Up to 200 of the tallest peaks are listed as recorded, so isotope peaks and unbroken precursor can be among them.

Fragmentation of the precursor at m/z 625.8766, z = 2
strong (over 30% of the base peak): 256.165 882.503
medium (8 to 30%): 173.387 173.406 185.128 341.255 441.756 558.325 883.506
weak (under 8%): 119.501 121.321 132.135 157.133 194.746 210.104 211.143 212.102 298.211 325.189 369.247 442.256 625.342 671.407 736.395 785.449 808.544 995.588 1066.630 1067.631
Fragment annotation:
y5	558.325
y6 +L	671.407
y7 +N	785.449
y8 +P	882.503
y8^2	441.756
y9 +L	995.588
y10 +A	1066.630
b2 +LA	185.128
b3 +A	256.165
b4 +L	369.247
a2	157.133
a4	341.255
internal-LP	211.143
internal-PN	212.102
internal-LPN	325.189
y8^2 iso1	442.256
y8 iso1	883.506
y10 iso1	1067.631
Possible sequences:
  LAALPNLPSQVK [very high]
Modifications: none; Formula: C57H99N15O16; Precursor mass error: -0.6 ppm; Intensity explained: 82%; Cleavages seen: 6 of 11; Source protein: Uncharacterized protein (FEAC_05160, A0A0D8FYS2); Location: 78-89; Species: Ferrimicrobium acidiphilum; Precursor neutral mass: 1249.739 Da

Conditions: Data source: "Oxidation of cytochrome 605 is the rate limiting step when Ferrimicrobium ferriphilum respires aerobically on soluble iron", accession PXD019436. Material from Ferrimicrobium acidiphilum DSM 19497 was analysed. The sample: run type: fraction series; strain: DSM 19497; material: cells; fraction: basic reverse phase fraction 12. Enzyme: trypsin. MS2 spectra: HCD, acquired on Orbitrap Fusion.